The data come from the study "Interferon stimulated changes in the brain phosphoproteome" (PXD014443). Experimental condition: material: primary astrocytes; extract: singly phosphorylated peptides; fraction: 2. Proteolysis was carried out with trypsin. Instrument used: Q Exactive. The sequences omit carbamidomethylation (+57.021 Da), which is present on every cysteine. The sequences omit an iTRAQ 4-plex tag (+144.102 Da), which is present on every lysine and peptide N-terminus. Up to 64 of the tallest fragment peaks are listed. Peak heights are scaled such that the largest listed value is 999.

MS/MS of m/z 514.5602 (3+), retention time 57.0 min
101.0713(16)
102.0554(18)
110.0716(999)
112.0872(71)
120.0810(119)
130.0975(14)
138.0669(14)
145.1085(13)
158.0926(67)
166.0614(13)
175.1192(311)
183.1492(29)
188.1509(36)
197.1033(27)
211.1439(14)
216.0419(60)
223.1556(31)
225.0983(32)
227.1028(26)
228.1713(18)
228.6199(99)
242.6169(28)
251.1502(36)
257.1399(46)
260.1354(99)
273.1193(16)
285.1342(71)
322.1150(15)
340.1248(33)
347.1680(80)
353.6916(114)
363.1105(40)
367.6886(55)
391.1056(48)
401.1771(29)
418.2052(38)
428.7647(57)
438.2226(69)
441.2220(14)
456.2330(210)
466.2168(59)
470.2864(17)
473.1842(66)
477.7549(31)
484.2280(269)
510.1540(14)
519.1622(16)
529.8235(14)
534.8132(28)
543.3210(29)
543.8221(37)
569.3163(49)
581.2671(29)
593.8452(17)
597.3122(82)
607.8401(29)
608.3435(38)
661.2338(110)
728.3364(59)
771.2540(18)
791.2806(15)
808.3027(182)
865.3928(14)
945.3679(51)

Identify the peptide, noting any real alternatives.
DSHLHFY[Phospho]QDR
ID confidence: 0.99

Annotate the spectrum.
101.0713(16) [Q immonium]
102.0554(18) [unassigned]
110.0716(999) [H immonium]
112.0872(71) [R-17 immonium]
120.0810(119) [F immonium]
130.0975(14) [unassigned]
138.0669(14) [unassigned]
145.1085(13) [cleaved tag]
158.0926(67) [y1-17]
166.0614(13) [unassigned]
175.1192(311) [y1]
183.1492(29) [unassigned]
188.1509(36) [unassigned]
197.1033(27) [internal-SH-28]
211.1439(14) [unassigned]
216.0419(60) [Y(ph) immonium]
223.1556(31) [internal-HL-28]
225.0983(32) [internal-SH]
227.1028(26) [unassigned]
228.1713(18) [unassigned]
228.6199(99) [unassigned]
242.6169(28) [b3^2]
251.1502(36) [internal-HL]
257.1399(46) [internal-HF-28]
260.1354(99) [b1]
273.1193(16) [y2-17]
285.1342(71) [internal-HF]
322.1150(15) [y4-18^2]
340.1248(33) [unassigned]
347.1680(80) [b2]
353.6916(114) [unassigned]
363.1105(40) [internal-FY[Phospho]-28]
367.6886(55) [b5^2]
391.1056(48) [internal-FY[Phospho]]
401.1771(29) [y3-17]
418.2052(38) [y3]
428.7647(57) [unassigned]
438.2226(69) [unassigned]
441.2220(14) [b6^2]
456.2330(210) [a3]
466.2168(59) [b3-18]
470.2864(17) [unassigned]
473.1842(66) [y6^2]
477.7549(31) [unassigned]
484.2280(269) [b3]
510.1540(14) [unassigned]
519.1622(16) [internal-FY[Phospho]Q]
529.8235(14) [unassigned]
534.8132(28) [unassigned]
543.3210(29) [unassigned]
543.8221(37) [unassigned]
569.3163(49) [a4]
581.2671(29) [unassigned]
593.8452(17) [unassigned]
597.3122(82) [b4]
607.8401(29) [unassigned]
608.3435(38) [unassigned]
661.2338(110) [y4]
728.3364(59) [unassigned]
771.2540(18) [unassigned]
791.2806(15) [y5-17]
808.3027(182) [y5]
865.3928(14) [unassigned]
945.3679(51) [y6]

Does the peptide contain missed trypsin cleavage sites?
No.